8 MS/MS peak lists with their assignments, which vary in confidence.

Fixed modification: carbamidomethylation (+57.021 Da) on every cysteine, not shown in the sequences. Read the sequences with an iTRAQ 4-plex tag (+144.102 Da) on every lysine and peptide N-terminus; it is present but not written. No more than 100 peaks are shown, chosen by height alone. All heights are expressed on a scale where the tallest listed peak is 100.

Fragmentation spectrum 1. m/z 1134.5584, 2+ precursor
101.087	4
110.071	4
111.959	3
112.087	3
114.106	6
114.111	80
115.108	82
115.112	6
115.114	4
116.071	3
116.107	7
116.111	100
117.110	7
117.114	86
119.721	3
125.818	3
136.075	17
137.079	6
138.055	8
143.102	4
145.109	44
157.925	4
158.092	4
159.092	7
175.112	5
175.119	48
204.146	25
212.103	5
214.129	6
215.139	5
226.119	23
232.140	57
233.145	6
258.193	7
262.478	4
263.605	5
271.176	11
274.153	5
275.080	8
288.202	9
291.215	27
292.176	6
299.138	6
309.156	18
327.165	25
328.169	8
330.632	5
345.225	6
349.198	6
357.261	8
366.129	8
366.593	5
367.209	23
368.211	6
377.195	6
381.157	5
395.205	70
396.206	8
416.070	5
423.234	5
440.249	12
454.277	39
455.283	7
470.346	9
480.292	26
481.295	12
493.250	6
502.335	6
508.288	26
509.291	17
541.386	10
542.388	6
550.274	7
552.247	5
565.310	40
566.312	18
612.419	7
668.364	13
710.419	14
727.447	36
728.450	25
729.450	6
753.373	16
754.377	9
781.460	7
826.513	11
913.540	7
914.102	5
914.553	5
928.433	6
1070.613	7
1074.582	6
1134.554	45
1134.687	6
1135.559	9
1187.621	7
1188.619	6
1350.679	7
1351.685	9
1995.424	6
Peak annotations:
175.119	y1 +R
288.202	y2 +L
502.335	y4 +TI
727.447	y6 +PQ
826.513	y7 +V
913.540	y8 +S
1187.621	y10 +NC
1350.679	y11 +Y
232.140	b1 +S
395.205	b2 +Y
508.288	b3 +I
565.310	b4 +G
753.373	b6 +MG
158.092	y1-NH3
271.176	y2-NH3
710.419	y6-NH3
377.195	b2-H2O
204.146	a1
367.209	a2
480.292	a3
215.139	internal TI
226.119	internal PQ
275.080	internal NC
309.156	internal PQT-H2O
327.165	internal PQT
440.249	internal PQTI
112.087	R-NH3 immonium
136.075	Y immonium
145.109	intact tag
114.106	reporter
114.111	reporter
115.108	reporter
115.112	reporter
115.114	reporter
116.107	reporter
116.111	reporter
117.110	reporter
117.114	reporter
233.145	b1 M+1
328.169	internal PQT M+1
368.211	a2 M+1
396.206	b2 M+1
481.295	a3 M+1
509.291	b3 M+1
566.312	b4 M+1
728.450	y6 M+1
729.450	y6 M+2
754.377	b6 M+1
1188.619	y10 M+1
1351.685	y11 M+1
Proposed peptides:
1. SYIGMGYYNCSVPQTILR as its M+2 isotope 99%

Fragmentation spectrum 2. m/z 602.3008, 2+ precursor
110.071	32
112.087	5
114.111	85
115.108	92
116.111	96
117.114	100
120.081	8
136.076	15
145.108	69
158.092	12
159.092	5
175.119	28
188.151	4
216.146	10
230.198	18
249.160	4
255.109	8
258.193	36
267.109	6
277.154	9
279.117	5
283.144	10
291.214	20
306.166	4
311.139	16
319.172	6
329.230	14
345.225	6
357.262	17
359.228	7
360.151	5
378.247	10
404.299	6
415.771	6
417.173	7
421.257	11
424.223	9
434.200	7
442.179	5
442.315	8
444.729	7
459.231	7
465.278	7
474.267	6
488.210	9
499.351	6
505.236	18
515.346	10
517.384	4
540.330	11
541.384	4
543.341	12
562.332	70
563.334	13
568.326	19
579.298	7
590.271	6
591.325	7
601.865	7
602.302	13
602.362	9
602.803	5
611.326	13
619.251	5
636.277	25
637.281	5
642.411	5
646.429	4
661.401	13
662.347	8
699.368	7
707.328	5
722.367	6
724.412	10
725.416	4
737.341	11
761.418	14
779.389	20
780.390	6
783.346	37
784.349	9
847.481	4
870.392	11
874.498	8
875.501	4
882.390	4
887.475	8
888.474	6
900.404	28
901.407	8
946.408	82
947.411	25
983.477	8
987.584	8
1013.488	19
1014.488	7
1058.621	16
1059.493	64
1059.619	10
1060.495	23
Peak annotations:
175.119	y1 +R
434.200	y4 +GSS[Formyl]
505.236	y5 +A
636.277	y6 +M
783.346	y7 +F
946.408	y8 +Y
258.193	b1 +I
421.257	b2 +Y
568.326	b3 +F
699.368	b4 +M
158.092	y1-NH3
360.151	y3-NH3
417.173	y4-NH3
488.210	y5-NH3
619.251	y6-NH3
230.198	a1
540.330	a3
602.302	parent^2
442.179	internal YFM
112.087	R-NH3 immonium
120.081	F immonium
136.076	Y immonium
145.108	intact tag
114.111	reporter
115.108	reporter
116.111	reporter
117.114	reporter
602.803	parent^2 M+1
637.281	y6 M+1
784.349	y7 M+1
947.411	y8 M+1
Proposed peptides:
1. IYFMAGSS[Formyl]R 45%
2. IYFMAGS[Formyl]SR 45%
The peaks do not settle the modification site.

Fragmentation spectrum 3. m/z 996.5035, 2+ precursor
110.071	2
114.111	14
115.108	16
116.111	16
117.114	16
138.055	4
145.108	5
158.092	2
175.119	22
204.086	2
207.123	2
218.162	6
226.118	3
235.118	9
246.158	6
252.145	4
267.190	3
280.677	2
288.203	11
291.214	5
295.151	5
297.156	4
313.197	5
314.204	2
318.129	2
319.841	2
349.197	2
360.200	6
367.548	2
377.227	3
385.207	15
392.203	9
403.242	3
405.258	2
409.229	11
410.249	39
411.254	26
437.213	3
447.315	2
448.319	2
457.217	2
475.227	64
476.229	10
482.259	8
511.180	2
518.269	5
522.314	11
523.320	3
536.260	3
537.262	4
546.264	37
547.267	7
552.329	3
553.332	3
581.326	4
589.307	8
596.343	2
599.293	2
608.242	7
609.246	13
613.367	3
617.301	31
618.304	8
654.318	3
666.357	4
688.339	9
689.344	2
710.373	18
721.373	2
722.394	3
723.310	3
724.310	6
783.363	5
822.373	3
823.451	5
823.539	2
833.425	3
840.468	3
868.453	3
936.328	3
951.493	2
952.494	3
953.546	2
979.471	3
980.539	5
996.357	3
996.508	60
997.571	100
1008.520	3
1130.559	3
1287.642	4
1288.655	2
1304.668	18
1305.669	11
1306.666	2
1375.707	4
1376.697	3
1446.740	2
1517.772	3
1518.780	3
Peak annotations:
175.119	y1 +R
409.229	y3 +PH
522.314	y4 +L
722.394	y6 +AE
951.493	y8 +TQ
1008.520	y9 +G
1304.668	y13
1375.707	y14 +A
1446.740	y15 +A
1517.772	y16 +A
246.158	b1 +T
360.200	b3 +GG
475.227	b4 +D
546.264	b5 +A
617.301	b6 +A
688.339	b7 +A
158.092	y1-NH3
295.151	y2-NH3
392.203	y3-NH3
833.425	y7-NH3
1287.642	y13-NH3
457.217	b4-H2O
599.293	b6-H2O
218.162	a1
518.269	a5
589.307	a6
996.508	parent^2
207.123	internal PH-CO
226.118	internal APG
235.118	internal PH
297.156	internal AAPG
110.071	H immonium
145.108	intact tag
114.111	reporter
115.108	reporter
116.111	reporter
117.114	reporter
476.229	b4 M+1
523.320	y4 M+1
547.267	b5 M+1
618.304	b6 M+1
689.344	b7 M+1
1288.655	y13-NH3 M+1
1305.669	y13 M+1
1306.666	y13 M+2
1518.780	y16 M+1
Proposed peptides:
1. TGGDAAAPGAAGTQAELPHR 99%

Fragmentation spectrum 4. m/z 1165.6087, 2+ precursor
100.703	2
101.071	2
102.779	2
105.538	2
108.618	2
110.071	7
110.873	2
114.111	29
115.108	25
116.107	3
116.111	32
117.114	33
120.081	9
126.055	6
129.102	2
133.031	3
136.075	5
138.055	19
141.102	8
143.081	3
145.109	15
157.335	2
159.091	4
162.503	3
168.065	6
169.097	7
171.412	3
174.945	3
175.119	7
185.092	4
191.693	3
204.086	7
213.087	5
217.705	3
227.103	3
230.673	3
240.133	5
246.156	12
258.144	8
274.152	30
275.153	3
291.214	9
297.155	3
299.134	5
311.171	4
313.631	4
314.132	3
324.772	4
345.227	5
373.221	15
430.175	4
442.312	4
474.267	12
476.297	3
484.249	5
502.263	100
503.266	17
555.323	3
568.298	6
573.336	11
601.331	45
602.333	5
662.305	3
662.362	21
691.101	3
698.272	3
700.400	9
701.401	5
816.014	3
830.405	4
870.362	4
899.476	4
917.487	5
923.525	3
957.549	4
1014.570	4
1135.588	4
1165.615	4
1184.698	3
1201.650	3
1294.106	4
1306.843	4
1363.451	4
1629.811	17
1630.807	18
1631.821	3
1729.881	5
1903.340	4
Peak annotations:
175.119	y1 +R
957.549	y10
1014.570	y11 +G
1629.811	y16
274.152	b1 +E
373.221	b2 +V
502.263	b3 +E
601.331	b4 +V
700.400	b5 +V
484.249	b3-H2O
246.156	a1
345.227	a2
474.267	a3
573.336	a4
185.092	internal PS
240.133	internal ASV-H2O
258.144	internal ASV
299.134	internal PSN
430.175	internal PSNM
101.071	Q immonium
159.091	W immonium
145.109	intact tag
114.111	reporter
115.108	reporter
116.107	reporter
116.111	reporter
117.114	reporter
275.153	b1 M+1
503.266	b3 M+1
602.333	b4 M+1
701.401	b5 M+1
1630.807	y16 M+1
1631.821	y16 M+2
Proposed peptides:
1. EVEVVPSNMWGGQGLLGASVR as its M+1 isotope 85%

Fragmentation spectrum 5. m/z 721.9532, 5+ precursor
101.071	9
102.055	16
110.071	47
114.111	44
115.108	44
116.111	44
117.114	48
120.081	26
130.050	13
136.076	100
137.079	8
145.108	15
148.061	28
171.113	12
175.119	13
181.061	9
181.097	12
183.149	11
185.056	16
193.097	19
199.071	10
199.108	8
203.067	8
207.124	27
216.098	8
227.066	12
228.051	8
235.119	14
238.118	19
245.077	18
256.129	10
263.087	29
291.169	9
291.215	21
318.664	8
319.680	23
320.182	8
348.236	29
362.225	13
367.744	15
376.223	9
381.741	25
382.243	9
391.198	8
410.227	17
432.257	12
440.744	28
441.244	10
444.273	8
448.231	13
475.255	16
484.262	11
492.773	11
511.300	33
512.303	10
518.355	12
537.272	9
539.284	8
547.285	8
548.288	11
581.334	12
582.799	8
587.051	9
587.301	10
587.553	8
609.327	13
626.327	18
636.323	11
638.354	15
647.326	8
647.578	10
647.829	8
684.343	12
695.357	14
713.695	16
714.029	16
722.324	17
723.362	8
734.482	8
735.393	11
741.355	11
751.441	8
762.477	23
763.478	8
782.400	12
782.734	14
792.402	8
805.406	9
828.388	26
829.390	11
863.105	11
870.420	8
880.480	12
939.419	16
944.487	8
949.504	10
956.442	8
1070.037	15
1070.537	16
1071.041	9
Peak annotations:
148.061	y1 +E
263.087	y2 +D
518.355	b2 +TK
762.477	b4 +PF
381.741	b4^2
609.327	b8^2
695.357	b10^2 +GN[Deamidated]
944.487	b14^2
1070.037	b16^2 +HN
713.695	b16^3
130.050	y1-H2O
245.077	y2-H2O
805.406	b12-H2O^2
734.482	a4
238.118	internal PTG-H2O
256.129	internal PTG
448.231	internal NPHV
102.055	E immonium
110.071	H immonium
120.081	F immonium
136.076	Y immonium
145.108	intact tag
114.111	reporter
115.108	reporter
116.111	reporter
117.114	reporter
137.079	Y immonium M+1
382.243	b4^2 M+1
714.029	b16^3 M+1
763.478	b4 M+1
1070.537	b16^2 M+1
1071.041	b16^2 M+2
Proposed peptides:
1. TKPFPWGDGN[Deamidated]HTLFHNPHVNPLPTGYEDE 85%

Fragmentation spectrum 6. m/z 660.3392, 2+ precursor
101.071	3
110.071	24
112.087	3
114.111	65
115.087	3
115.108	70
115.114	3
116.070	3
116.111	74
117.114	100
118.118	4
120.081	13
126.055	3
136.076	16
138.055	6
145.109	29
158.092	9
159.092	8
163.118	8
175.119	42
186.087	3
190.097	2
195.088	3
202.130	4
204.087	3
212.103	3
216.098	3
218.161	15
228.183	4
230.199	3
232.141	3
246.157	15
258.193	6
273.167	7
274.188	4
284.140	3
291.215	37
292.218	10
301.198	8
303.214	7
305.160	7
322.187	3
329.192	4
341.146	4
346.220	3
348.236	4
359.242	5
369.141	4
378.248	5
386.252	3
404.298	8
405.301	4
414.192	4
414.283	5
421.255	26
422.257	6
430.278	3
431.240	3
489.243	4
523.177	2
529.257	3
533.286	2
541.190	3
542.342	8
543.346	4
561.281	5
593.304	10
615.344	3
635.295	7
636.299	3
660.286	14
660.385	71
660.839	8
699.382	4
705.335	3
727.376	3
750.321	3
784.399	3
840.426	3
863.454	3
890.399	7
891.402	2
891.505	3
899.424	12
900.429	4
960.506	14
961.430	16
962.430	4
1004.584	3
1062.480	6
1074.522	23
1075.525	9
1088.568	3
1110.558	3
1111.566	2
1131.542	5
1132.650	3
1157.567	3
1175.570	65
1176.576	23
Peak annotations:
175.119	y1 +R
322.187	y2 +F
421.255	y3 +V
593.304	y5 +GD
890.399	y8 +D[Dehydrated]AE
961.430	y9 +A
1074.522	y10 +L
246.157	b1 +T
359.242	b2 +L
430.278	b3 +A
727.376	b6 +D[Dehydrated]AE
784.399	b7 +G
899.424	b8 +D
158.092	y1-NH3
305.160	y2-NH3
218.161	a1
699.382	a6
369.141	internal AD[Dehydrated]AE
112.087	R-NH3 immonium
120.081	F immonium
145.109	intact tag
114.111	reporter
115.108	reporter
115.114	reporter
116.111	reporter
117.114	reporter
118.118	reporter M+1
422.257	y3 M+1
891.402	y8 M+1
900.429	b8 M+1
962.430	y9 M+1
1075.525	y10 M+1
Proposed peptides:
1. TLAD[Dehydrated]AEGDVFR 60%
2. TLADAE[Dehydrated]GDVFR 25%
The peaks do not settle the modification site.

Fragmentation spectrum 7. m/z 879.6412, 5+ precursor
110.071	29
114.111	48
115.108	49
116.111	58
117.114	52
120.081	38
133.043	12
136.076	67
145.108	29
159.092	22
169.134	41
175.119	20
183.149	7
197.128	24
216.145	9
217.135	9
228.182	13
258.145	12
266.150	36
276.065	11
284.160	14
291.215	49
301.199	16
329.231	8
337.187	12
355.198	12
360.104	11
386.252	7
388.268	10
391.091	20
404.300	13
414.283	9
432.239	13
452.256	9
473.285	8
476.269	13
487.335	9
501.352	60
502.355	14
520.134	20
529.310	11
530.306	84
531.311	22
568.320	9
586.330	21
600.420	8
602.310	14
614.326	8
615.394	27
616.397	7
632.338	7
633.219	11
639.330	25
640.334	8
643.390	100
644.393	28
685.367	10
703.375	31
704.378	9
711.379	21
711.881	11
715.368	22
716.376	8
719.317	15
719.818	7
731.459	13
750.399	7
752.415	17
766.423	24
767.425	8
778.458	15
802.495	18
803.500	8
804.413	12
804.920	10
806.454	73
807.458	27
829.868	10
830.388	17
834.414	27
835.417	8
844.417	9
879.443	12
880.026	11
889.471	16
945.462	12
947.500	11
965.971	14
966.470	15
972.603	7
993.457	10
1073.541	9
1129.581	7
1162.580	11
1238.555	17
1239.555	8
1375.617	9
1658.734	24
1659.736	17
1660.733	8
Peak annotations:
175.119	y1 +R
602.310	y5
830.388	y8 +GGN
993.457	y9 +Y
1238.555	y12 +GST
1375.617	y13 +H
1658.734	y16 +PGE
829.868	y16^2
965.971	y17^2 +K
1129.581	y20^2 +LTI
216.145	b1 +A
329.231	b2 +L
473.285	b4 +SG
530.306	b5 +G
643.390	b6 +L
806.454	b7 +Y
388.268	a3
615.394	a6
778.458	a7
879.443	parent^5
258.145	internal LSG
266.150	internal PVS-H2O
284.160	internal PVS
355.198	internal PVSA
360.104	internal DDE
391.091	internal CDD
487.335	internal TIK
520.134	internal CDDE
600.420	internal LTIK
110.071	H immonium
133.043	C(cam) immonium
136.076	Y immonium
145.108	intact tag
114.111	reporter
115.108	reporter
116.111	reporter
117.114	reporter
531.311	b5 M+1
616.397	a6 M+1
644.393	b6 M+1
807.458	b7 M+1
966.470	y17^2 M+1
1239.555	y12 M+1
1659.736	y16 M+1
1660.733	y16 M+2
Proposed peptides:
1. ALSGGLYPVSAVLCDDEIMLTIKPGEHGSTYGGNPLGCR as its M+1 isotope 99%

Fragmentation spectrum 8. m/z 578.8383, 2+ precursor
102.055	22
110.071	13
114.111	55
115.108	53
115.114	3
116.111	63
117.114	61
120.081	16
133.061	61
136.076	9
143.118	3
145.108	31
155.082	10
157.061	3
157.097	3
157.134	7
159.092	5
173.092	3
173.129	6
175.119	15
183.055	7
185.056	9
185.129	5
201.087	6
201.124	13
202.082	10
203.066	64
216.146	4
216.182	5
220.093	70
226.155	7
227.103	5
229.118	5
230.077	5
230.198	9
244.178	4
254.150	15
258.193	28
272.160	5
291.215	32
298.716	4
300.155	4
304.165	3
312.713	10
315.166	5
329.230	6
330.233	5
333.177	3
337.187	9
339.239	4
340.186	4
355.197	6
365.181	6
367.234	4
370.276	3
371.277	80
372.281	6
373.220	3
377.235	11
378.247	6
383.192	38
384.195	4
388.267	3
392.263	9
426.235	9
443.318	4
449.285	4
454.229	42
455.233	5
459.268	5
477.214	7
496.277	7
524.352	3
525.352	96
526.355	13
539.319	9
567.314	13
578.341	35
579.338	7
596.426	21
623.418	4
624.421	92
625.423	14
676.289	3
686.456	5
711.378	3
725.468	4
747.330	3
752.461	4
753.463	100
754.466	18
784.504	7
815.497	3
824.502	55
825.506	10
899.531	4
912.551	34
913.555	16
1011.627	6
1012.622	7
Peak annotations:
133.061	y1 +N
220.093	y2 +S
333.177	y3 +L
258.193	b1 +I
371.277	b2 +L
525.352	b4 +PG
624.421	b5 +V
753.463	b6 +E
824.502	b7 +A
202.082	y2-H2O
203.066	y2-NH3
315.166	y3-H2O
230.198	a1
596.426	a5
725.468	a6
155.082	internal PG
157.097	internal GV
157.134	internal AL-CO
173.092	internal EA-CO
173.129	internal LS-CO
185.129	internal AL
201.087	internal EA
201.124	internal LS
229.118	internal VE
254.150	internal PGV
272.160	internal ALS
300.155	internal VEA
367.234	internal LPGV
383.192	internal PGVE
454.229	internal PGVEA
567.314	internal PGVEAL
102.055	E immonium
145.108	intact tag
114.111	reporter
115.108	reporter
115.114	reporter
116.111	reporter
117.114	reporter
372.281	b2 M+1
384.195	internal PGVE M+1
455.233	internal PGVEA M+1
526.355	b4 M+1
625.423	b5 M+1
754.466	b6 M+1
825.506	b7 M+1
Proposed peptides:
1. ILPGVEALSN 99%

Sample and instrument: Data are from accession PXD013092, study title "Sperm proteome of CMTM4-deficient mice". Species sampled: Mus musculus. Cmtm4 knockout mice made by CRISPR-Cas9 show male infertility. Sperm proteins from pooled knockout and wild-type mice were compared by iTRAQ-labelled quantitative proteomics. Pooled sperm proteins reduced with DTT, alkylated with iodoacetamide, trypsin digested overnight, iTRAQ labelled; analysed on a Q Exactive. Experimental condition: material: sperm; itraq mix: Cmtm4 knockout and wild type. Digestion: trypsin. Spectra were acquired on Q Exactive.